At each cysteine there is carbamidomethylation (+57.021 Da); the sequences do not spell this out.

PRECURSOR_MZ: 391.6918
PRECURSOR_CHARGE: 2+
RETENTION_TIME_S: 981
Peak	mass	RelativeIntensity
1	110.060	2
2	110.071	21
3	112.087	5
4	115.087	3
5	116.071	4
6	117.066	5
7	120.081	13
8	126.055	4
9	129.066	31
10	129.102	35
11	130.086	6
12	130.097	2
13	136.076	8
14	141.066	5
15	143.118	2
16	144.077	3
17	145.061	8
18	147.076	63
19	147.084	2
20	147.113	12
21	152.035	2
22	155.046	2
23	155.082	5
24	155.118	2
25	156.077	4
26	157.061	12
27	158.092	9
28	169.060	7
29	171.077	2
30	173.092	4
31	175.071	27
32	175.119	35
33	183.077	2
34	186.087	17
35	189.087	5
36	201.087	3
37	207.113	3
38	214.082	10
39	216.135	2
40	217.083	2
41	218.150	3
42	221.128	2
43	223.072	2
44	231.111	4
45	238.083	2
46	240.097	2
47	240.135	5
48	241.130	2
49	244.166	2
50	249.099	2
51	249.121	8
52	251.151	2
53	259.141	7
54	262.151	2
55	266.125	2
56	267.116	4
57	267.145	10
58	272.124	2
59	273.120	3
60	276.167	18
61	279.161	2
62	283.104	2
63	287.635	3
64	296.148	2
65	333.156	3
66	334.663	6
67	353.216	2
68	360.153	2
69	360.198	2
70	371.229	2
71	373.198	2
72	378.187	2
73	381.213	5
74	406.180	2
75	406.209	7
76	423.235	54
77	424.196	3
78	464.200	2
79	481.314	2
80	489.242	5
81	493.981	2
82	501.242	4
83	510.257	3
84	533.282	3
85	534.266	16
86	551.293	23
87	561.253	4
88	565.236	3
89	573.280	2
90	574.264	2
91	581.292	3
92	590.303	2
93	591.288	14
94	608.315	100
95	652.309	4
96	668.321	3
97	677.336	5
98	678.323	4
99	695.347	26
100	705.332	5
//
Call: SSGQFTR
Match confidence: almost certain, 99%
PTMs: none | Monoisotopic mass: 781.3719 Da | Precursor mass error: -3.6 ppm | Explained intensity: 62% | Backbone bonds with an ion: 6 of 6 | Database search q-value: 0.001
Peaks accounted for:
Imm-R-NH3 112.087
internal SG-CO 117.066
Imm-F 120.081
internal SG 145.061
a2 147.076
b2-H2O 157.061
y1-NH3 158.092
b2 175.071
y1 175.119
internal GQ 186.087
b3-H2O 214.082
y2-NH3 259.141
y4-H2O(2+) 267.145
internal SGQ 273.120
y2 276.167
y5-NH3(2+) 296.148
internal GQF 333.156
b4 360.153
y3-NH3 406.209
y3 423.235
y4-H2O 533.282
y4-NH3 534.266
y4 551.293
y5-H2O 590.303
y5-NH3 591.288
y5 608.315
y6-H2O 677.336
y6-NH3 678.323
y6 695.347

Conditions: Recorded for this sample: organism: Brassica napus; material: rapeseed protein isolate; extract: alkaline extraction, acid precipitation, soluble at pH 7.2, ultrafiltration 3 kDa. Digestion was done with trypsin. The spectra come from Orbitrap Exploris 480, and fragmentation was by HCD.